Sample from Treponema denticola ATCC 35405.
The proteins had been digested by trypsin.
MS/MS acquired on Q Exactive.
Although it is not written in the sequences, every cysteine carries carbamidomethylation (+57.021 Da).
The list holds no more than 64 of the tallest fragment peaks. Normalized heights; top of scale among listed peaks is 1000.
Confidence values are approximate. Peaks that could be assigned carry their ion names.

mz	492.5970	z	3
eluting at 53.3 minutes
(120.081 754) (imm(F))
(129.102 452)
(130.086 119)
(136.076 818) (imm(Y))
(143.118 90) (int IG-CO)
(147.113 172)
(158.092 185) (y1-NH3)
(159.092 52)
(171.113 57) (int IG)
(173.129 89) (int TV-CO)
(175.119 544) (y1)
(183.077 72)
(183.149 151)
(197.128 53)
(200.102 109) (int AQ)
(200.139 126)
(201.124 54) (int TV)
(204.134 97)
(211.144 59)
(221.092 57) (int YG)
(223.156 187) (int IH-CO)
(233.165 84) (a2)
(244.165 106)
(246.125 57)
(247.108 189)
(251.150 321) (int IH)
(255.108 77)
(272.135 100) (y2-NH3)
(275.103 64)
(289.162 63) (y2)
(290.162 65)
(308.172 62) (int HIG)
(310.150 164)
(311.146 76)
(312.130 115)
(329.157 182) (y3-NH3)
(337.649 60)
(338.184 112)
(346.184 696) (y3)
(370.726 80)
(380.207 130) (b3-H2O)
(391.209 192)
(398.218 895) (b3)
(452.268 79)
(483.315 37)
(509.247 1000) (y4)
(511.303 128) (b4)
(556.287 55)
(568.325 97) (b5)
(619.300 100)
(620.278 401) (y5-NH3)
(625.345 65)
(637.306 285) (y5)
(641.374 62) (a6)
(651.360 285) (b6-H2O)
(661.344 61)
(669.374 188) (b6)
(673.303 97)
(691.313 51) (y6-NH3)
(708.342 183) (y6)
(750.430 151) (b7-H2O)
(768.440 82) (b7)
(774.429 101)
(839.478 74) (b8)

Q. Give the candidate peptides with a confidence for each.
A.
* FIHIGTVAQYGNR (prob. 99%)

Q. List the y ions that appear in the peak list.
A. y1, y2, y3, y4, y5 and y6.

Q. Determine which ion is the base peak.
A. mz=509.247; ion=y4; description=the last 4 residues (YGNR), charge 1+

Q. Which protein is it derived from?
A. Conserved domain protein (TDE_1038, Q73NW4), residues 122 to 134.

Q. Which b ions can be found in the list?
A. b3, b4, b5, b6, b7 and b8.